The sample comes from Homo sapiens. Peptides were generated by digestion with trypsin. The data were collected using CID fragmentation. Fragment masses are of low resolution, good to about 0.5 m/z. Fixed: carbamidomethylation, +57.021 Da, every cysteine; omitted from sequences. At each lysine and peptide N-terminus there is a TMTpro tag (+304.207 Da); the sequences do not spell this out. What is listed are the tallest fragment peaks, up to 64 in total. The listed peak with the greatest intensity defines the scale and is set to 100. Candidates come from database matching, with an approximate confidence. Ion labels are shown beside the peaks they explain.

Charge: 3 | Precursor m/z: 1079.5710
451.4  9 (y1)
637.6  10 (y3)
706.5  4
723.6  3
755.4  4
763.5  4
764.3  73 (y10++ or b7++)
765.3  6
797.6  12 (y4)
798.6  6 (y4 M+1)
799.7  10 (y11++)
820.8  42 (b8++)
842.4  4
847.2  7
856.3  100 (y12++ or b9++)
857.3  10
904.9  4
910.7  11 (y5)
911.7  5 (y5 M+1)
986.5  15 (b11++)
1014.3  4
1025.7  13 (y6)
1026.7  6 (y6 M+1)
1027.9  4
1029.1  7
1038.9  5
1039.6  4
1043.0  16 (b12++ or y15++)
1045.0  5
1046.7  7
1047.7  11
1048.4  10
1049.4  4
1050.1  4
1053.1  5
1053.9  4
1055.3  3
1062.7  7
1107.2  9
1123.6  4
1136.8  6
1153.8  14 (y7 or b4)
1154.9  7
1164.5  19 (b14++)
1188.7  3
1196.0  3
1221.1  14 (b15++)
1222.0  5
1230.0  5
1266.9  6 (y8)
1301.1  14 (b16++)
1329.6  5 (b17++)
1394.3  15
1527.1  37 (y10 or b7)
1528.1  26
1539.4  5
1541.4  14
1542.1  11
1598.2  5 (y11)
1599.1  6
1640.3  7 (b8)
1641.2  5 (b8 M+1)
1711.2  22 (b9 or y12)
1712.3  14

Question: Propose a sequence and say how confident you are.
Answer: EKWTEEDIAPYIQDLCGEK
Certainty: 99%

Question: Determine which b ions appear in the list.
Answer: b8, b11, b14, b15, b16 and b17.

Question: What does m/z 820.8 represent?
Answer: Identity of m/z 820.8: b8++ - the first 8 residues (EKWTEEDI), charge 2+.